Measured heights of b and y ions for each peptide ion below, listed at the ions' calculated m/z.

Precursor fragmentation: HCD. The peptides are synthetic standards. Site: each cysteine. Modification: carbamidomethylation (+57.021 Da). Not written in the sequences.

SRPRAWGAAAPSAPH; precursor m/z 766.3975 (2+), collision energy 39
156.077 100 y1+
244.140 9 b2+
253.130 95 y2+
324.167 5 y3+
341.193 2 b3+
441.738 3 b8++
477.257 11 b9++
497.294 2 b4+
508.251 10 y5+
512.775 16 b10++
561.302 9 b11++
596.305 5 y12++
604.818 18 b12++
640.336 8 b13++
688.863 6 b14++
953.506 4 b9+
1024.544 8 b10+
1121.596 3 b11+
1191.602 6 y12+
1208.628 7 b12+
1279.665 7 b13+
1288.655 3 y13+

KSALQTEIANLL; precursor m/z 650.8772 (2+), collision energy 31
132.102 7 y1+
216.134 2 b2+
245.186 28 y2+
287.171 1 b3+
359.229 2 y3+
379.706 7 b7++
400.255 7 b4+
436.248 6 b8++
471.766 7 b9++
528.314 12 b5+
528.788 6 b10++
585.330 25 b11++
629.362 7 b6+
758.404 51 b7+
871.488 54 b8+
942.525 56 b9+
1056.568 100 b10+
1169.652 6 b11+

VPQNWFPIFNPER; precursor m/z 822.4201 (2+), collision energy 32
175.119 6 y1+
197.128 7 b2+
325.187 4 b3+
401.214 9 y3+
436.735 2 y7++
439.230 8 b4+
515.257 7 y4+
625.309 6 b5+
662.326 8 y5+
772.378 3 b6+
772.886 12 y12++
775.410 3 y6+
872.462 100 y7+
1019.531 39 y8+
1205.610 17 y9+
1319.653 20 y10+
1447.712 9 y11+
1544.765 1 y12+

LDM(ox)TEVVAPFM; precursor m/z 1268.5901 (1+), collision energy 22
376.154 2 b3+
394.180 8 y3+
465.217 13 y4+
477.201 4 b4+
564.285 3 y5+
606.244 9 b5+
705.312 28 b6+
804.381 39 b7+
875.418 100 b8+
972.471 3 b9+
1119.539 7 b10+